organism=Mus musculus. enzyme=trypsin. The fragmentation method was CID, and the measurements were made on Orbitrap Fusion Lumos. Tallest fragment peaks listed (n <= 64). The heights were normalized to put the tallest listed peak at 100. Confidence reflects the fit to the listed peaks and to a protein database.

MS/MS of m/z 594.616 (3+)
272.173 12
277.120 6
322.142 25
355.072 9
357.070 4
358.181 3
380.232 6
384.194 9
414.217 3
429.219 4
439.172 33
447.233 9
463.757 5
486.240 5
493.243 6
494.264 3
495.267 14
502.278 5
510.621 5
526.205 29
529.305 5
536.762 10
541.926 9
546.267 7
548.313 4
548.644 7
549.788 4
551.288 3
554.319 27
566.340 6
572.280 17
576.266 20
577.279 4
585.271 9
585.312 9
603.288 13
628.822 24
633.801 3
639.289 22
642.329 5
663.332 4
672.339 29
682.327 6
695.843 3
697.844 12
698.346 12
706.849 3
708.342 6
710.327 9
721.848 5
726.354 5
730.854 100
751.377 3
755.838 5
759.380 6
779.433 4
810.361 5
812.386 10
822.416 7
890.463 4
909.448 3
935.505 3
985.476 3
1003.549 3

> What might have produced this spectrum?
SAYPPPPQAYALSS(ph)PR 98%

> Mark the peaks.
y2 272.173, b3 322.142, y3 439.172, y4 526.205, y14+++ 541.926, y10-H2O++ 576.266, y10++ 585.271, y11++ 633.801, y5 639.289, y12++ 682.327, y6 710.327, y13-H2O++ 721.848, y13++ 730.854, y14++ 812.386, b9 909.448